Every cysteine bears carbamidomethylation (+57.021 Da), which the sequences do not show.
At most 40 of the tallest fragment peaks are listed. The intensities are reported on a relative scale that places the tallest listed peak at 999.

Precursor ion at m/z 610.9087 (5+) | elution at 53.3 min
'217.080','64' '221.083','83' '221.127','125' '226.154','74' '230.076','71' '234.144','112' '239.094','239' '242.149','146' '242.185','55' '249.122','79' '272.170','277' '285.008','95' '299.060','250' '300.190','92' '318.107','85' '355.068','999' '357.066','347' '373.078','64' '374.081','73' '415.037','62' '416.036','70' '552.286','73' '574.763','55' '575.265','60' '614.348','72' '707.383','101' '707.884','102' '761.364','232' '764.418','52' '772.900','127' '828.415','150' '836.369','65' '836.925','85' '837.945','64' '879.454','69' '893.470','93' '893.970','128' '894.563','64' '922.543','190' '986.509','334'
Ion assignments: y2 +SK at 234.14, y7 at 761.36, y9 +PK at 986.51, y11^2+ +LK at 614.35, y13^2+ +AD at 707.38, y14^2+ +M at 772.90, y15^2+ +Q at 836.93, y16^2+ +L at 893.47, b2 +FT at 249.12, b7 at 836.37, y5-18 at 575.27, y15-17^2+ at 828.42, b10-18^2+ at 574.76, a2 at 221.13, y13^2+ isotope at 707.88, y16^2+ isotope at 893.97
Leading candidate: FTDKQSETQTVLQMADLKPKPATEESK
Estimated probability: 0.90
Modifications: none; Monoisotopic mass: 3049.5278 Da; Precursor mass error: -6.8 ppm; Bonds covered: 10 of 26; Species: Nitrospira moscoviensis; Order not fixed by the main ion series: F1-T2, D3-E7, T8-V11, A15-D16, L17-K18, P19-K20, P21-E25, S26-K27

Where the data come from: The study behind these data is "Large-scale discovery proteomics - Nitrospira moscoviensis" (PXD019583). The sample was obtained from Nitrospira moscoviensis. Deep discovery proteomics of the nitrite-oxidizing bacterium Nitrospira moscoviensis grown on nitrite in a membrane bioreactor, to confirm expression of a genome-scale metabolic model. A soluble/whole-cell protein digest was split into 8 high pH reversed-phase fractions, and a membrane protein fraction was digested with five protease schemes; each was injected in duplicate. Sample details: run type: fraction series; strain: M-1; genome: NZ_CP011801.1; material: cells; medium: NOB mineral salts medium with nitrite; setting: membrane bioreactor, steady state; extract: soluble protein fraction, high pH reversed-phase fractionated; fraction: high pH fraction 6. Proteins were digested with trypsin. Source instrument: Q Exactive.